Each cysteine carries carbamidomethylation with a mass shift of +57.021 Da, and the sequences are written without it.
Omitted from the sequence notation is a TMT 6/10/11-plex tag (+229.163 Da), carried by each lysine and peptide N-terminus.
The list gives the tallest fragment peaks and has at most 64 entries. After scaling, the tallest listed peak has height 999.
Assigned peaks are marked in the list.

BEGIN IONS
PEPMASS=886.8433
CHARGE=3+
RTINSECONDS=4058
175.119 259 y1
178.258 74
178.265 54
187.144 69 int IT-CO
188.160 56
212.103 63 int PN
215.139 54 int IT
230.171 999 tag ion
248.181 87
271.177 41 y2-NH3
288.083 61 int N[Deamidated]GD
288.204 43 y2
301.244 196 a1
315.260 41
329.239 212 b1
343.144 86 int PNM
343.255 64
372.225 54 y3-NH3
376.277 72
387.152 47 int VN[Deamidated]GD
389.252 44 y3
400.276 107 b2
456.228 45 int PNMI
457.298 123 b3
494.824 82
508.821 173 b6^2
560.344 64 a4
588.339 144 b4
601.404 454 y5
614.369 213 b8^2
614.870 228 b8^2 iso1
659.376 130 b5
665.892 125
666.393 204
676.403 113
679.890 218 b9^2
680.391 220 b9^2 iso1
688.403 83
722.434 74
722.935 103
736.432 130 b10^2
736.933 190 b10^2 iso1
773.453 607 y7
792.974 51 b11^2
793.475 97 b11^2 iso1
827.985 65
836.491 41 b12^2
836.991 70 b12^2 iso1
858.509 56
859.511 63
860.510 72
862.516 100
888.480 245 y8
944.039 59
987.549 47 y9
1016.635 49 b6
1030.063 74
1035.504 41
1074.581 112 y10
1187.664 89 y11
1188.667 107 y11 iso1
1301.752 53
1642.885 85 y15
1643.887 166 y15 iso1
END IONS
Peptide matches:
1. VAGMAKPNMIISVN[Deamidated]GDVITIR | 99%
Calculated monoisotopic mass: 2657.5014 Da
Mass error: +2.5 ppm
Explained intensity: 78%
Backbone bonds with an ion: 17 of 20
Protein match: Fatty acid binding protein 4, adipocyte (Fabp4, G3I4E8)
Position in protein: 33-53
Protein's organism: Cricetulus griseus
Neutral mass: 2657.508 Da
Order taken from the database: P7-N8, G15-D16, V17-I18

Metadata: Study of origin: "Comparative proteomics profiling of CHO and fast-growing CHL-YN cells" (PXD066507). The specimen is from Cricetulus griseus. The sample: tmt channels: CHO-K1-IgG cells, CHL-YN-IgG cells, lung tissue (triplicates); fraction: 24. The digestion used trypsin. Instrument used: Orbitrap Fusion Lumos. Fragmentation used: HCD.